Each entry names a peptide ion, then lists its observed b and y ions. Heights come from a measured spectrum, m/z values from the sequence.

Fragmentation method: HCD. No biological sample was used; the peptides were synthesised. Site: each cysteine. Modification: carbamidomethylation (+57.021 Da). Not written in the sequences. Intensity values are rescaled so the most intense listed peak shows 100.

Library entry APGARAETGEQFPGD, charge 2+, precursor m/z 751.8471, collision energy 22
288.119: 100 "y3", 435.187: 12 "y4", 534.757: 10 "b11++", 563.246: 2 "y5"
608.291: 17 "b12++", 653.337: 2 "b7", 656.818: 6 "b13++", 685.328: 5 "b14++"
716.329: 2 "y14++", 754.384: 2 "b8", 940.448: 3 "b10", 1068.507: 11 "b11"
1215.575: 56 "b12"

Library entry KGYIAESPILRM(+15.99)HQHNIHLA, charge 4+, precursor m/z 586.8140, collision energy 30
186.124: 13 "b2", 203.139: 52 "y2", 340.198: 30 "y3", 349.187: 9 "b3"
352.696: 13 "y6++", 416.725: 9 "y7++", 453.282: 4 "y4", 462.271: 26 "b4"
532.624: 30 "y13+++", 533.308: 22 "b5", 547.624: 17 "b14+++", 561.635: 35 "y14+++"
567.325: 13 "y5", 593.310: 13 "b15+++", 604.649: 4 "y15+++", 628.328: 22 "y16+++"
631.325: 52 "b16+++", 662.351: 39 "b6", 666.023: 13 "y17+++", 669.019: 52 "b17+++"
688.374: 22 "b12++", 693.365: 39 "y11++", 704.384: 22 "y6", 714.706: 100 "b18+++"
720.377: 9 "y18+++", 739.385: 35 "y19+++", 749.383: 30 "b7", 749.907: 13 "y12++"
756.903: 30 "b13++", 798.433: 35 "y13++", 820.932: 13 "b14++", 832.442: 9 "y7"
841.949: 35 "y14++", 889.462: 9 "b15++", 906.470: 17 "y15++", 941.989: 43 "y16++"
946.483: 9 "b16++", 1003.025: 22 "b17++"

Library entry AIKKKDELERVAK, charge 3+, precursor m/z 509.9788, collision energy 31
147.113: 24 "y1", 185.128: 10 "b2", 218.150: 7 "y2", 237.163: 1 "y4++"
285.210: 1 "b5++", 317.218: 1 "y3", 342.724: 6 "b6++", 358.227: 7 "y6++"
407.245: 5 "b7++", 422.748: 12 "y7++", 441.318: 2 "b4", 463.787: 6 "b8++"
473.319: 4 "y4", 480.261: 6 "y8++", 544.309: 26 "y9++", 602.362: 12 "y5"
606.359: 5 "b10++", 608.356: 63 "y10++", 655.893: 7 "b11++", 672.404: 100 "y11++"
684.440: 5 "b6", 691.412: 19 "b12++", 715.446: 7 "y6", 728.946: 6 "y12++"
813.483: 2 "b7", 844.489: 6 "y7", 959.516: 8 "y8", 1087.611: 6 "y9"

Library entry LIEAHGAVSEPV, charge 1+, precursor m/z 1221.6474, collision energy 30
215.139: 15 "y2", 227.175: 11 "b2", 564.314: 38 "b5", 621.336: 47 "b6"
692.373: 100 "b7", 791.441: 84 "b8", 795.400: 23 "y8", 878.473: 28 "b9"
1007.516: 69 "b10"

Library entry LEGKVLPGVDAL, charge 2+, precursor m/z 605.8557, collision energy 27
132.102: 16 "y1", 203.139: 25 "y2", 243.134: 36 "b2", 300.155: 7 "b3"
318.166: 12 "y3", 397.742: 2 "b8++", 428.250: 5 "b4", 447.276: 9 "b9++"
474.256: 1 "y5", 504.790: 100 "b10++", 527.319: 17 "b5", 540.308: 25 "b11++"
571.309: 93 "y6", 640.403: 92 "b6", 684.393: 9 "y7", 737.456: 7 "b7"
794.477: 16 "b8", 893.545: 48 "b9", 968.578: 33 "y10", 1008.572: 47 "b10"
1079.609: 23 "b11", 1097.620: 9 "y11"

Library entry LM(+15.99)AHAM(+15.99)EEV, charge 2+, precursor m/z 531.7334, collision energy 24
118.086: 15 "y1", 247.129: 4 "y2", 261.127: 3 "b2", 344.151: 2 "b6++"
376.171: 4 "y3", 408.673: 17 "b7++", 469.223: 3 "b4", 473.194: 100 "b8++"
540.260: 3 "b5", 594.244: 1 "y5", 687.295: 11 "b6", 802.340: 6 "y7"
816.338: 23 "b7", 945.380: 35 "b8", 949.375: 3 "y8"